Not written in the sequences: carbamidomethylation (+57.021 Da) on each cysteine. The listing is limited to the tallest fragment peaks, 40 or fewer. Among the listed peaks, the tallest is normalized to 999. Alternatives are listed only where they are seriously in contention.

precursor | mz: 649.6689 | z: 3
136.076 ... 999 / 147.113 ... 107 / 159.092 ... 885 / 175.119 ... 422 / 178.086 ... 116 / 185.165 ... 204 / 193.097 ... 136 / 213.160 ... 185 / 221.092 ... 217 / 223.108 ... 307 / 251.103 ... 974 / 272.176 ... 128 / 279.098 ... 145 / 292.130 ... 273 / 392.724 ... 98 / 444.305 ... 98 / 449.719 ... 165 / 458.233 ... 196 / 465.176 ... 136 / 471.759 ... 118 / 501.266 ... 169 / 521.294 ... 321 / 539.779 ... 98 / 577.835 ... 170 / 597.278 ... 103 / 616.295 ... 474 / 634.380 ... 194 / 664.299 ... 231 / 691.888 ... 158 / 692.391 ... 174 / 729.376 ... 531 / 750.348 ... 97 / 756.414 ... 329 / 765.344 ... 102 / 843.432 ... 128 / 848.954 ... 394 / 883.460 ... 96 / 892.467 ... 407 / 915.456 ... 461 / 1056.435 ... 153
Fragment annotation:
immonium Y 136.076
b2 251.103
y1 175.119
y17++ 892.467
y16++ 848.954
y14++ 756.414
y10++ 521.294
a2 223.108
internal IV-CO 185.165
y12++ 634.380
internal IV 213.160
y13++ isotope 692.391
y11++ 577.835
y13++ 691.888
y2 272.176
y9++ 471.759
y7++ 392.724
y17-H2O++ 883.460
Proposed sequence: YSGQEDLIVGTPTTGRPR, probability 99%
PTMs: none | Formula: C83H135N25O29 | Calculated mass: 1945.9858 Da | Precursor error: -0.5 ppm | Explained intensity: 53% | Bonds covered: 11 of 17 | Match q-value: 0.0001 | Source protein: Nonribosomal peptide synthetase (MXAN_4002, Q1D591) | Protein positions: 954-971 | Organism: Myxococcus xanthus | Order not shown by the fragments: G3-Q4, G10-T11, P12-R16

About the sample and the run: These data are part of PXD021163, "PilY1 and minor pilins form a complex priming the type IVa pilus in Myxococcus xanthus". Derived from Myxococcus xanthus DK 1622. Experimental condition: strain: DK1622 derivative. Peptides were generated by digestion with trypsin. Instrument: Q Exactive.